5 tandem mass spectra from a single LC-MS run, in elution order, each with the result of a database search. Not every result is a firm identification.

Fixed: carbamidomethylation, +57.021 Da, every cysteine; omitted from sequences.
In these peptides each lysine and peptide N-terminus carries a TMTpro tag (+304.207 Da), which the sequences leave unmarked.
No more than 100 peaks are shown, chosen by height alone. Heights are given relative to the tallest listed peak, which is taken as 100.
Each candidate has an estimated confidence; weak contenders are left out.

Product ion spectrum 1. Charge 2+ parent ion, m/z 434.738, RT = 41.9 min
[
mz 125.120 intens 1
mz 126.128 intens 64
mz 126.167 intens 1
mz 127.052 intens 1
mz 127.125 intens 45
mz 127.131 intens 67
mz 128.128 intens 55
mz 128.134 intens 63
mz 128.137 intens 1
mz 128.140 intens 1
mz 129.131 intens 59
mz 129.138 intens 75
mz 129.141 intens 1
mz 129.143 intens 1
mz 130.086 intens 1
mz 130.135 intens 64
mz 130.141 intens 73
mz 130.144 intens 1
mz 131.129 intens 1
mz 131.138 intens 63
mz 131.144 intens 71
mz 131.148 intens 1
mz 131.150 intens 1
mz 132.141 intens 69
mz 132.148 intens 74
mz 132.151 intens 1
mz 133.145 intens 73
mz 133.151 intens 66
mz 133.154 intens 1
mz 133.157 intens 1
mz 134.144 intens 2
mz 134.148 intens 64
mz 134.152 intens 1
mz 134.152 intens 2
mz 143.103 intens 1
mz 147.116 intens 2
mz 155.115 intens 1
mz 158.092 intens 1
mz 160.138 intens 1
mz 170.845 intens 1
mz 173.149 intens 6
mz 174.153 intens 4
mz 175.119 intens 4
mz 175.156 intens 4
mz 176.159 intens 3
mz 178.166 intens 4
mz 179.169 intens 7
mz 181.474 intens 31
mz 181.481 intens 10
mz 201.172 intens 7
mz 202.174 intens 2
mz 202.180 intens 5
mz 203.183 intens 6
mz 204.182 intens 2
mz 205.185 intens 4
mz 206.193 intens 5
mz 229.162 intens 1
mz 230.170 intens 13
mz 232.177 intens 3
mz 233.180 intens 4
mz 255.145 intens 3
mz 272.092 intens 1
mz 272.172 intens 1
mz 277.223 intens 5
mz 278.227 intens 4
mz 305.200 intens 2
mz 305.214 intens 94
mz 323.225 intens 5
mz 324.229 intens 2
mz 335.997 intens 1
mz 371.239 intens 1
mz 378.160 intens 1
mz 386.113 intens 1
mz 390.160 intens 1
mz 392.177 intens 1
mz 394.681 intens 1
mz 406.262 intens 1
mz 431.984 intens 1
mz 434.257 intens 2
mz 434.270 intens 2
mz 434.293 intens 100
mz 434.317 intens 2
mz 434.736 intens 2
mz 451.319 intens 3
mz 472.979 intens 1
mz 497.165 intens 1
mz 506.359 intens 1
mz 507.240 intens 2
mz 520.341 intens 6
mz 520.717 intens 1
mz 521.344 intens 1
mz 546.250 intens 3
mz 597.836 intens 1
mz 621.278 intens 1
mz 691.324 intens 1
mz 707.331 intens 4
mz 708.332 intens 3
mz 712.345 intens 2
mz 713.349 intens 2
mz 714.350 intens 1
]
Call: unknown

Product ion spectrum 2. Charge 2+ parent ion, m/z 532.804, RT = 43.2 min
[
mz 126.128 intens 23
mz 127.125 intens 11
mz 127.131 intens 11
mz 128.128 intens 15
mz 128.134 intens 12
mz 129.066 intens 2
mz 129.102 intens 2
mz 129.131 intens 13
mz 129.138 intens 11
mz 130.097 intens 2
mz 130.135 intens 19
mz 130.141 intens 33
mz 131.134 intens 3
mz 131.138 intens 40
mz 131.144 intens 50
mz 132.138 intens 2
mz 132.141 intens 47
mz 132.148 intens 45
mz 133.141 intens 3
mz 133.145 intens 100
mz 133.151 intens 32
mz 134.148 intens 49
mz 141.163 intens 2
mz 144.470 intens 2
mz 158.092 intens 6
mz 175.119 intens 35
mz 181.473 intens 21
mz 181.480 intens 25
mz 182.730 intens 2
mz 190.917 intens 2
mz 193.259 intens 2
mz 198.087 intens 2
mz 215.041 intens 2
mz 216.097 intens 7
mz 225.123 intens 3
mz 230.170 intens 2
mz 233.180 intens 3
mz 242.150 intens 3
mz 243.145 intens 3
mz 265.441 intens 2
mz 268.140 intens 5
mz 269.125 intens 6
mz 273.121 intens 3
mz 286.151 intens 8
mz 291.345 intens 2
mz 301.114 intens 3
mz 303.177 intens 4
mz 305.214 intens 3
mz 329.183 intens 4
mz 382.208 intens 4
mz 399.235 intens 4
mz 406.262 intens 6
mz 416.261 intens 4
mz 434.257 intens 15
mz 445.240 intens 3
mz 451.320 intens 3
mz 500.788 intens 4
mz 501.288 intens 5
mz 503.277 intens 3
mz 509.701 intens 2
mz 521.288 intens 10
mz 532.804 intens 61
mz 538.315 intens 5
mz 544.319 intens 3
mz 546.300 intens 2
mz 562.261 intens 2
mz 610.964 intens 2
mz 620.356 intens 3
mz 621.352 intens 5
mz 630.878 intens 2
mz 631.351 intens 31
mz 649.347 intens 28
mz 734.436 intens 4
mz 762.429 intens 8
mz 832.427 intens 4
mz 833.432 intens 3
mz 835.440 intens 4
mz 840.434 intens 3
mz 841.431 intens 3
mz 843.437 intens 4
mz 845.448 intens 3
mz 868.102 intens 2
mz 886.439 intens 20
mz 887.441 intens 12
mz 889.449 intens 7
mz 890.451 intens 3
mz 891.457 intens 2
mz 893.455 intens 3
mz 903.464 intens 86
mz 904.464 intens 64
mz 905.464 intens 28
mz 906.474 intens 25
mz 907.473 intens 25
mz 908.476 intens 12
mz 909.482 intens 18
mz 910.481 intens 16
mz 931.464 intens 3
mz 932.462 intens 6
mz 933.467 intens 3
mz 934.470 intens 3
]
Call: ESQLAGR
Match probability: 65%
Alternative assignments: none
Marked peaks: 133.15 reporter, 532.80 precursor²⁺, 131.14 reporter, 134.15 reporter, 132.14 reporter, 132.15 reporter, 131.14 reporter, 175.12 y1, 130.14 reporter, 133.15 reporter, 631.35 y6, 649.35 b3, 126.13 reporter, 130.14 reporter, 128.13 reporter, 434.26 b1, 129.13 reporter, 128.13 reporter, 127.13 reporter, 129.14 reporter, 127.13 reporter, 521.29 b2, 762.43 b4, 286.15 y3-NH3, 406.26 a1, 158.09 y1-NH3, 621.35 a3, 303.18 y3, 416.26 y4, 399.24 y4-NH3, 329.18 internal-SQL, 734.44 a4, 544.32 y5, 305.21 cleaved tag, 503.28 b2-H2O, 242.15 internal-LAG, 131.13 reporter, 133.14 reporter, 132.14 reporter

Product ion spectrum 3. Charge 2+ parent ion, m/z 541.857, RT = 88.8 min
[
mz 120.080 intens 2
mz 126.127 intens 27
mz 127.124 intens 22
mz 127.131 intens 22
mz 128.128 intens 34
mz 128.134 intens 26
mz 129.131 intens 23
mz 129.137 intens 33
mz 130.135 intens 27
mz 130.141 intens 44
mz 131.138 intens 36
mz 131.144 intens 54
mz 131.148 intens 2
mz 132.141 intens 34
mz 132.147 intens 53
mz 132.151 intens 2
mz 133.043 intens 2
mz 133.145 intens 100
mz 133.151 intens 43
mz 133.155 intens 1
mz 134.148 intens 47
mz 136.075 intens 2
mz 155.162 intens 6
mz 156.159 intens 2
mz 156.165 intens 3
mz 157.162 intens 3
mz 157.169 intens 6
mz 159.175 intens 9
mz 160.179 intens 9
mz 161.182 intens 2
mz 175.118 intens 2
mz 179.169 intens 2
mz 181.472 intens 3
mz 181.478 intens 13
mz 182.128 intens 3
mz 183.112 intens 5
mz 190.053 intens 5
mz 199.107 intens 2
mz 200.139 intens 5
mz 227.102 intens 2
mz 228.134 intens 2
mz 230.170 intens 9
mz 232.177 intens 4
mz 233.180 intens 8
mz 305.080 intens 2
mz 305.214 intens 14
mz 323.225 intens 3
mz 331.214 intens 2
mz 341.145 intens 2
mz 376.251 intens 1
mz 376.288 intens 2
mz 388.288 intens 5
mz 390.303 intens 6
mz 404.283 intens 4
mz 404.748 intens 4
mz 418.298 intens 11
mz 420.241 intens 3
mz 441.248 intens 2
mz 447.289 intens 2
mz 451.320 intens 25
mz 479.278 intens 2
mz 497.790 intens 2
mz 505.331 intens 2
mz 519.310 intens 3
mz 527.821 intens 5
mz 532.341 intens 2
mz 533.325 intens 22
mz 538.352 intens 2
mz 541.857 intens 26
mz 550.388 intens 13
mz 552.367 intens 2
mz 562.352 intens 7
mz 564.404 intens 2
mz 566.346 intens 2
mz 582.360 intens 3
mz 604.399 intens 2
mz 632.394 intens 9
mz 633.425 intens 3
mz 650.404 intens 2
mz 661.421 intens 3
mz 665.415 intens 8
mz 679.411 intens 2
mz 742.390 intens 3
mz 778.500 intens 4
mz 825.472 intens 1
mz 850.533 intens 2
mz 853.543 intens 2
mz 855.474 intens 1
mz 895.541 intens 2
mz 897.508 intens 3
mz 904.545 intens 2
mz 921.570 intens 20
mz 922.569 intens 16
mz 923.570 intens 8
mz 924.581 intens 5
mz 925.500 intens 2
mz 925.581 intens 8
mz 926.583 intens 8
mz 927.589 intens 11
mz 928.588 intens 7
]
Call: not identified

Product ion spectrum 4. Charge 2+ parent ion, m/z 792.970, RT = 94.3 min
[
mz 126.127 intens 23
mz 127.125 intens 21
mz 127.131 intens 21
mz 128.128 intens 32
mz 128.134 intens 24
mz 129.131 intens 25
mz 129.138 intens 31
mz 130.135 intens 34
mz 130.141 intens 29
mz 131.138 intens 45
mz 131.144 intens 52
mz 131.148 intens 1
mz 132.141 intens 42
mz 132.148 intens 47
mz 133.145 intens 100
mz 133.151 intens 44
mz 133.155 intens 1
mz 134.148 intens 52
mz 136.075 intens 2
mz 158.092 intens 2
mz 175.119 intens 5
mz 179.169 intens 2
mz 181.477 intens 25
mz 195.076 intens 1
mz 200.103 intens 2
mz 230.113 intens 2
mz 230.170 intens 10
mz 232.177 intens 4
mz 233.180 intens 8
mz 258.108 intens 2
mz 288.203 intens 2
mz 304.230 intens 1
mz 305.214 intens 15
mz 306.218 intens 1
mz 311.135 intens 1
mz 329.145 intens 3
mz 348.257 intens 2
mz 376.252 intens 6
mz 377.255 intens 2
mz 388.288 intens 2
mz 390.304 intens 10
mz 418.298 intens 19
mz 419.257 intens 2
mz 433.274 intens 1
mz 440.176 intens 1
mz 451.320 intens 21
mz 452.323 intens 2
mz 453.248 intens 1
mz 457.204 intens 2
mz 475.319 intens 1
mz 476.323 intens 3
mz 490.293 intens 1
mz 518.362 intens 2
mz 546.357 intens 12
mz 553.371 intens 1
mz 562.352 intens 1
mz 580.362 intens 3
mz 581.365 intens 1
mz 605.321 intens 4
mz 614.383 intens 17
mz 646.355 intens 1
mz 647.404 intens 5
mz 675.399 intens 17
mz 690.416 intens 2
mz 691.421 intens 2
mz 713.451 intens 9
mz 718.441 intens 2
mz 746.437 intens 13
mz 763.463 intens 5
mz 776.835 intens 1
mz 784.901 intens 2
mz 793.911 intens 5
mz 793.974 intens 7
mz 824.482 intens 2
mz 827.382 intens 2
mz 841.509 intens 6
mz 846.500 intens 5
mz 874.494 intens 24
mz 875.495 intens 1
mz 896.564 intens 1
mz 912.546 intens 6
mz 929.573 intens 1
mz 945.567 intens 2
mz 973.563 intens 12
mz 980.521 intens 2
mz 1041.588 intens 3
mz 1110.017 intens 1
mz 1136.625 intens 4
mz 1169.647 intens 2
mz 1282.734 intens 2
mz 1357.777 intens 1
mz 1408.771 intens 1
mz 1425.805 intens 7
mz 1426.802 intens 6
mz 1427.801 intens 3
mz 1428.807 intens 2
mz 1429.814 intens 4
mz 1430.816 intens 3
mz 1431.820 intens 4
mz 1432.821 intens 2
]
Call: no reliable match

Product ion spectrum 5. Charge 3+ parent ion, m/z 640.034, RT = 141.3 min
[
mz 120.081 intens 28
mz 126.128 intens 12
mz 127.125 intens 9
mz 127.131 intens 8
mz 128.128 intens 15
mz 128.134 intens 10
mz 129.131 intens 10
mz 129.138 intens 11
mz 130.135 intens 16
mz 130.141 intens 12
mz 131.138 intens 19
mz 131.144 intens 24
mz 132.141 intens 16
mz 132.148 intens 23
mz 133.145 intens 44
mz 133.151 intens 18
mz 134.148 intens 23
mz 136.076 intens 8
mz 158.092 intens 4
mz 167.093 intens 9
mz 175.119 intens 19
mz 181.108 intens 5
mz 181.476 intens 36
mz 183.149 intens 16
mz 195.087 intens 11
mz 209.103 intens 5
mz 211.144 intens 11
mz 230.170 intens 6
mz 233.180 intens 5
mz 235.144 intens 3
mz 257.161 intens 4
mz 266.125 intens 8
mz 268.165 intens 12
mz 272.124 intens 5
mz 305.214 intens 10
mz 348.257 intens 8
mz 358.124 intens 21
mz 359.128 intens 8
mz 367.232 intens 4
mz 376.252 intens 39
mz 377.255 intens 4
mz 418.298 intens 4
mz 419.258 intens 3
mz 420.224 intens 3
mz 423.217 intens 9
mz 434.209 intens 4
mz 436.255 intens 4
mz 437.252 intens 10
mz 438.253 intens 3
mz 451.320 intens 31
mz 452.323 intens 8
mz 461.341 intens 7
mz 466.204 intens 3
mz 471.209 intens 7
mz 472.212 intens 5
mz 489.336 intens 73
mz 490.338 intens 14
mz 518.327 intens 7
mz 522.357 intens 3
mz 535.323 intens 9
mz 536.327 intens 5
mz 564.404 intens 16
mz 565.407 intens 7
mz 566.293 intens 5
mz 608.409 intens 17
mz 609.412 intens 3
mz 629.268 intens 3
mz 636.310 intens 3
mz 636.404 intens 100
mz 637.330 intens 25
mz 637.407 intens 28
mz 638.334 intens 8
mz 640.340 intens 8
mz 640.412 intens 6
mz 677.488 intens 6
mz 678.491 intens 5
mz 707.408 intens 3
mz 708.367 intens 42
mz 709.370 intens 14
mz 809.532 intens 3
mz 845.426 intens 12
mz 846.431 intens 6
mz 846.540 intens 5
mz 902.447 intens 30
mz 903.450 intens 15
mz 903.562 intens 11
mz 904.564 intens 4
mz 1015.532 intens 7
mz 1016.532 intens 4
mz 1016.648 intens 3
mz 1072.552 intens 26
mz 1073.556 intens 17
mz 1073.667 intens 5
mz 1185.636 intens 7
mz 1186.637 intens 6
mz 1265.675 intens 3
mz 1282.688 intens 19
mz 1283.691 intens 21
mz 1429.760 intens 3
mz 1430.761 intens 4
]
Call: ALFPLGLGHAAEYVR
Match probability: 90%
Alternative assignments: none
Order not fixed by the main ion series: Y13-V14
Marked peaks: 636.40 b3, 489.34 b2, 133.15 reporter, 708.37 y6, 376.25 b1, 902.45 y8, 637.41 b3 13C, 120.08 imm. F, 1072.55 y10, 637.33 y5, 131.14 reporter, 132.15 reporter, 134.15 reporter, 1283.69 y12 13C, 1282.69 y12, 131.14 reporter, 175.12 y1, 133.15 reporter, 1073.56 y10 13C, 608.41 a3, 132.14 reporter, 183.15 internal-PL-CO, 130.14 reporter, 128.13 reporter, 903.45 y8 13C, 709.37 y6 13C, 490.34 b2 13C, 268.17 internal-PLG, 845.43 y7, 130.14 reporter, 126.13 reporter, 211.14 internal-PL, 195.09 internal-GH, 903.56 b6, 129.14 reporter, 305.21 cleaved tag, 128.13 reporter, 437.25 y3, 129.13 reporter, 423.22 y7²⁺, 127.13 reporter, 167.09 internal-GH-CO, 127.13 reporter, 638.33 y5 13C, 348.26 a1, 266.13 internal-GHA, 136.08 imm. Y, 1185.64 y11, 1015.53 y9, 461.34 a2, 846.43 y7 13C, 1186.64 y11 13C, 209.10 internal-HA, 846.54 b5, 181.11 internal-HA-CO, 1073.67 b8, 272.12 internal-AAE, 566.29 y4, 158.09 y1-NH3, 377.26 b1 13C, 257.16 y2-NH3, 904.56 b6 13C, 1016.53 y9 13C, 1430.76 y13 13C, 1265.68 y12-NH3, 438.25 y3 13C, 1016.65 b7, 609.41 a3 13C, 1429.76 y13, 420.22 y3-NH3

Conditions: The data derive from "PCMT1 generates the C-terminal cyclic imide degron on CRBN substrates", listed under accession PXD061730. Species listed for the study: Homo sapiens and Mus musculus. Recorded for this sample: run type: fraction series; material: hippocampus; tmt channels: wild type and Crbn knockout mice (4 each); fraction: 10. Proteins were subjected to digestion with trypsin. Acquired on Orbitrap Eclipse with HCD.